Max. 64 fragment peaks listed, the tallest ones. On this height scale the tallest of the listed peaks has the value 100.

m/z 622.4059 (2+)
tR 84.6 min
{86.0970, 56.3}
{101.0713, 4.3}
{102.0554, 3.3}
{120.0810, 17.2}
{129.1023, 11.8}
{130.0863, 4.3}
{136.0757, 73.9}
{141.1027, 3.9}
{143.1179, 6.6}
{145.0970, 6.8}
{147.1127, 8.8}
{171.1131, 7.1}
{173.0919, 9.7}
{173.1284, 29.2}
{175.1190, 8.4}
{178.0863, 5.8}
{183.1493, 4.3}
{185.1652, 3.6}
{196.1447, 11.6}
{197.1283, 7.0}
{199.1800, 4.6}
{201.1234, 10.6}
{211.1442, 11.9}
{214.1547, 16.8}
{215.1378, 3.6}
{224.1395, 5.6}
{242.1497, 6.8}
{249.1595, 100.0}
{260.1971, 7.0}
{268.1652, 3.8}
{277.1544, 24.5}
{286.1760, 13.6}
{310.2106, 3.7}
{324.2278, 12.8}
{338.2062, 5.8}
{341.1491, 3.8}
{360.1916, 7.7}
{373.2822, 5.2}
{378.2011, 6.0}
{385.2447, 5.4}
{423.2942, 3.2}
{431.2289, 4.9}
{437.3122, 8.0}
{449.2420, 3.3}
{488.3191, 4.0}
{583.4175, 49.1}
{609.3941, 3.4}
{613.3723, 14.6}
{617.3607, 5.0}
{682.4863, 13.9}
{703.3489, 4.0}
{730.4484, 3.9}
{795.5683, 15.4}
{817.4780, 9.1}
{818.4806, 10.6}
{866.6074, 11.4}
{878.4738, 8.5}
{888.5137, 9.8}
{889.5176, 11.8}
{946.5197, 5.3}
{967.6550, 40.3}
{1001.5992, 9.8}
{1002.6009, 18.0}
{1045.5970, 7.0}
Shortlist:
#1 YITALVPLILK, probability 0.99
Modified residues: none | Chemical formula: C62H106N12O14 | Calculated monoisotopic mass: 1242.7951 Da | Share of listed intensity explained: 66% | From protein: TOG domain-containing protein (100114314, A0A7M7G908) | Position in protein: 299-309 | Order not fixed by the main ion series: Y1-I2, P7-L8
Matched peaks:
{86.0970, 56.3} (immonium L/I)
{101.0713, 4.3} (none)
{102.0554, 3.3} (none)
{120.0810, 17.2} (none)
{129.1023, 11.8} (y1-H2O)
{130.0863, 4.3} (y1-NH3)
{136.0757, 73.9} (immonium Y)
{141.1027, 3.9} (none)
{143.1179, 6.6} (none)
{145.0970, 6.8} (TA-CO internal)
{147.1127, 8.8} (y1)
{171.1131, 7.1} (none)
{173.0919, 9.7} (TA internal)
{173.1284, 29.2} (none)
{175.1190, 8.4} (none)
{178.0863, 5.8} (none)
{183.1493, 4.3} (PL-CO internal)
{185.1652, 3.6} (none)
{196.1447, 11.6} (none)
{197.1283, 7.0} (VP internal)
{199.1800, 4.6} (none)
{201.1234, 10.6} (none)
{211.1442, 11.9} (PL internal)
{214.1547, 16.8} (none)
{215.1378, 3.6} (IT internal)
{224.1395, 5.6} (none)
{242.1497, 6.8} (none)
{249.1595, 100.0} (a2)
{260.1971, 7.0} (y2)
{268.1652, 3.8} (ITA-H2O internal)
{277.1544, 24.5} (b2)
{286.1760, 13.6} (ITA internal)
{310.2106, 3.7} (LVP internal)
{324.2278, 12.8} (PLI internal)
{338.2062, 5.8} (none)
{341.1491, 3.8} (none)
{360.1916, 7.7} (b3-H2O)
{373.2822, 5.2} (y3)
{378.2011, 6.0} (b3)
{385.2447, 5.4} (TALV internal)
{423.2942, 3.2} (LVPL internal)
{431.2289, 4.9} (b4-H2O)
{437.3122, 8.0} (PLIL internal)
{449.2420, 3.3} (b4)
{488.3191, 4.0} (none)
{583.4175, 49.1} (y5)
{609.3941, 3.4} (none)
{613.3723, 14.6} (none)
{617.3607, 5.0} (none)
{682.4863, 13.9} (y6)
{703.3489, 4.0} (none)
{730.4484, 3.9} (none)
{795.5683, 15.4} (y7)
{817.4780, 9.1} (none)
{818.4806, 10.6} (none)
{866.6074, 11.4} (y8)
{878.4738, 8.5} (none)
{888.5137, 9.8} (none)
{889.5176, 11.8} (none)
{946.5197, 5.3} (none)
{967.6550, 40.3} (y9)
{1001.5992, 9.8} (none)
{1002.6009, 18.0} (none)
{1045.5970, 7.0} (none)

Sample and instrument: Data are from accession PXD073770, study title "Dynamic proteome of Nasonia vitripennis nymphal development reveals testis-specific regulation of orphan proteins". Taxonomy: Nasonia vitripennis. Proteins were cut into peptides with trypsin. Measured on Q Exactive HF.